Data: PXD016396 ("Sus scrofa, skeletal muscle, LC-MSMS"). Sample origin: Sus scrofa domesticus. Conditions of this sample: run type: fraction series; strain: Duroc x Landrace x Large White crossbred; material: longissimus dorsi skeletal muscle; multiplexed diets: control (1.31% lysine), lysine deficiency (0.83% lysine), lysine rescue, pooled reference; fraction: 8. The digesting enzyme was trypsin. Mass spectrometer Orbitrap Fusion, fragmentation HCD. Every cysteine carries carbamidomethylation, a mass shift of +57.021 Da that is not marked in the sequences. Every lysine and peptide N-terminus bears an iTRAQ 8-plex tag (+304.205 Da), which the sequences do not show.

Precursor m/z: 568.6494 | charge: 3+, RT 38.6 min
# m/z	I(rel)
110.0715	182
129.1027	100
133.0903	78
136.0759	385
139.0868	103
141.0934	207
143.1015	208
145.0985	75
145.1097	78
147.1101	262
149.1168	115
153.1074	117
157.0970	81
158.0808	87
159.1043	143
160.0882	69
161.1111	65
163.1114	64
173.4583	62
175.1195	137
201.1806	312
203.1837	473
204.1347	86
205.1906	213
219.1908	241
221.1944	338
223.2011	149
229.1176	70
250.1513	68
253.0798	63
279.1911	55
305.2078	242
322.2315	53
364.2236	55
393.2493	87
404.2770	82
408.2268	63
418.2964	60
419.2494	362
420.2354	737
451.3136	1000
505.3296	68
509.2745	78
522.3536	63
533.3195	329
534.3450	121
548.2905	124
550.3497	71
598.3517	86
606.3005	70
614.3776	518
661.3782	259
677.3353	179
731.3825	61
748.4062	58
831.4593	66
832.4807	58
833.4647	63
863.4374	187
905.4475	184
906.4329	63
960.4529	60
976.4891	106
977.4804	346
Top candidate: DLQSDNLYK
How sure: about even, 50%
Other candidates: DLQSDNIYK, about even, 50%
Fragment assignments, assuming the first: 136.0759 [Imm-Y], 305.2078 [cleaved tag], 420.2354 [b1], 451.3136 [y1], 505.3296 [a2], 533.3195 [b2], 614.3776 [y2], 661.3782 [b3], 731.3825 [b4-NH3], 748.4062 [b4], 863.4374 [b5], 960.4529 [b6-NH3], 977.4804 [b6]